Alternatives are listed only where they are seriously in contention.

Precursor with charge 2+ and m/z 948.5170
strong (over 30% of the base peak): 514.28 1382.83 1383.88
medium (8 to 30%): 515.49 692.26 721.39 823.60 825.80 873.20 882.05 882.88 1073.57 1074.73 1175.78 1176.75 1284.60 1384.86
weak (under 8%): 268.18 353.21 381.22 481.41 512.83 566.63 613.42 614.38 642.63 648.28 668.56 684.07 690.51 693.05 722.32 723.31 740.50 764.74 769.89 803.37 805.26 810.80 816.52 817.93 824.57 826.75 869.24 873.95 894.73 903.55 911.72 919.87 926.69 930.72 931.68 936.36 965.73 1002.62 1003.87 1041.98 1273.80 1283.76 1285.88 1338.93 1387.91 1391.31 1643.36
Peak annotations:
514.28 → y(5)
613.42 → y(6) +V
823.60 → y(8) +PL
894.73 → y(9) +A
1175.78 → y(12) +PPS
721.39 → b(6)
1002.62 → b(9) +PPS
1073.57 → b(10) +A
1283.76 → b(12) +PL
1382.83 → b(13) +V
692.26 → b(13)++
740.50 → b(14)++ +P
825.80 → b(16)++ +GL
882.05 → b(17)++ +L
873.20 → b(17)-H2O++
614.38 → y(6) isotope
722.32 → b(6) isotope
1383.88 → b(13) isotope
Likeliest peptide: RPQQPNPPSAPLVPGLLD
Est. probability: 99%
Could also be: none
Mods: none; Formula: C85H138N24O25; Monoisotopic mass: 1895.0265 Da; Precursor error: -3.7 ppm; Backbone bonds with an ion: 8 of 17; From protein: General transcription factor 3C polypeptide 2 (GTF3C2, Q8WUA4); Protein's organism: Homo sapiens; Cleavage: one end was not made by the enzyme; Order taken from the database: R1-N6, P7-S9, P11-L12, G15-L16

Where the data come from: Organism: Homo sapiens. The peptides result from digestion with trypsin. Spectra from LTQ Orbitrap Velos, fragmentation method CID. Fragment m/z values are accurate only to about 0.5.